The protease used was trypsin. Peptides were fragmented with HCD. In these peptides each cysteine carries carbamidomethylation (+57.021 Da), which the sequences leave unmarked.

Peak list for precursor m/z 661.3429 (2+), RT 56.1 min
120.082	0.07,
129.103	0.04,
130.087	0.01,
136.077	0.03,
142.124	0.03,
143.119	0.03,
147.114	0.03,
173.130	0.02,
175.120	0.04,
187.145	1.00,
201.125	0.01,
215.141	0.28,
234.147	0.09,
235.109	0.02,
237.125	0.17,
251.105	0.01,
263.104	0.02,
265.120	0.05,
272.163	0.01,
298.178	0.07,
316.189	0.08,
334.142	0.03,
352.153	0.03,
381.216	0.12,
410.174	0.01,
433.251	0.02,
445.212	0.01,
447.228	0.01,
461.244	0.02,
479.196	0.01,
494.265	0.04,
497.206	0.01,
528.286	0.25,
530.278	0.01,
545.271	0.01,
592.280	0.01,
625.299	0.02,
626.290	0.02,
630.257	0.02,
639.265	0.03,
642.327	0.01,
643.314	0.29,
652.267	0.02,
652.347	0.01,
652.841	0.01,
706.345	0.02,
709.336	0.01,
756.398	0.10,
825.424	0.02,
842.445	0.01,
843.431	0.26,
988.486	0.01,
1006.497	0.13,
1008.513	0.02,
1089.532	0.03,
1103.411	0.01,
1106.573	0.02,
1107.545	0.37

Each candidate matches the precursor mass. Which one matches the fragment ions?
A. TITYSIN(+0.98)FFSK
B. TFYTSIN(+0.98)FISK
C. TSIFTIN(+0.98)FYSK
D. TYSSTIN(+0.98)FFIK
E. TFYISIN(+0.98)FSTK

TITYSIN(+0.98)FFSK, option A. Count the b and y ions that match: 11 for A, 2 for B, 2 for C, 3 for D and 1 for E.

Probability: 99%
Assignments: {"147.11": "y1", "234.15": "y2", "381.22": "y3", "528.29": "y4", "643.31": "y5", "756.40": "y6", "843.43": "y7", "1006.50": "y8", "1107.55": "y9", "215.14": "b2", "316.19": "b3", "129.10": "y1-H2O", "130.09": "y1-NH3", "625.30": "y5-H2O", "626.29": "y5-NH3", "825.42": "y7-H2O", "988.49": "y8-H2O", "1089.53": "y9-H2O", "545.27": "y9-H2O^2+", "298.18": "b3-H2O", "461.24": "b4-H2O", "187.15": "a2", "173.13": "internal-SI-CO", "201.13": "internal-SI", "235.11": "internal-FS", "237.13": "internal-TY-CO", "251.11": "internal-YS", "263.10": "internal-N(+0.98)F", "265.12": "internal-TY", "334.14": "internal-TYS-H2O", "352.15": "internal-TYS", "410.17": "internal-N(+0.98)FF", "497.21": "internal-N(+0.98)FFS", "120.08": "Imm-F", "136.08": "Imm-Y"}